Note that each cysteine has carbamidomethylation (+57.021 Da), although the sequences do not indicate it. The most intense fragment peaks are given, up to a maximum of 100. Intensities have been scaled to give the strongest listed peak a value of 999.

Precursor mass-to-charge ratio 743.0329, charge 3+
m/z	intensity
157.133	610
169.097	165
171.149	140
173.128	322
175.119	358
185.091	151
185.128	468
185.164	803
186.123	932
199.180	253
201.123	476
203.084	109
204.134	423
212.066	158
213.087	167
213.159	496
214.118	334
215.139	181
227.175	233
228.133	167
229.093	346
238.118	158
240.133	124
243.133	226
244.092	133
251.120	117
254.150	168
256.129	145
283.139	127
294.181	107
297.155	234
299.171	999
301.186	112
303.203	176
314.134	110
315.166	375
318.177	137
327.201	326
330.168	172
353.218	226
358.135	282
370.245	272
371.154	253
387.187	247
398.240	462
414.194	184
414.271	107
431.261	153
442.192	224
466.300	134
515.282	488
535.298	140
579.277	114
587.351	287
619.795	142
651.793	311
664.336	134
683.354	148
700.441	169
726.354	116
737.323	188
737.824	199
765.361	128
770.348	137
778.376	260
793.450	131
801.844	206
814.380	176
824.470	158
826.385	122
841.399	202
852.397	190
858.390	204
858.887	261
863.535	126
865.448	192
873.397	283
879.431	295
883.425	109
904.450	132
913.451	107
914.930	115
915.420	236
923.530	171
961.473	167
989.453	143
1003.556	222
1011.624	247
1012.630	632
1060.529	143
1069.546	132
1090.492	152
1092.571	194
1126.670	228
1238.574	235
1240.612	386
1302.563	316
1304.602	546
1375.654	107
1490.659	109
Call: AINVLLEGNPDTHSWEM[Oxidation]VGK via the M+1 peak, probable
Molecular formula: C97H152N26O32S
Calculated mass: 2225.0787 Da
Intensity explained: 36%
Order not shown by the fragments: A1-I2, G8-N9, P10-D11, E16-M17, G19-K20
Peak labels: 157.133 a2, 185.128 b2, 186.123 y2-H2O, 204.134 y2, 299.171 b3, 303.203 y3, 314.134 PDT internal, 327.201 INV internal, 370.245 a4, 398.240 b4, 515.282 y5-CH4SO, 579.277 y5, 619.795 y11-CH4SO++, 651.793 y11++, 737.323 y13++, 737.824 y13++ isotope, 765.361 y6, 793.450 b8-NH3, 801.844 y14++, 826.385 y15-CH4SO++, 852.397 y7, 858.390 y15++, 858.887 y15++ isotope, 914.930 y16++, 989.453 y8, 1003.556 b10-H2O, 1090.492 y9, 1238.574 y11-CH4SO, 1302.563 y11
Probable second peptide in the scan: NNENPTLLGVLNGK (2+), giving 229.093 b2, 318.177 y3, 358.135 b3, 431.261 y4, 587.351 y6, 1011.624 y10

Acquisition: The sample analysed here came from Mus musculus. Protease: trypsin. Precursors were fragmented using HCD; instrument: Q Exactive Plus.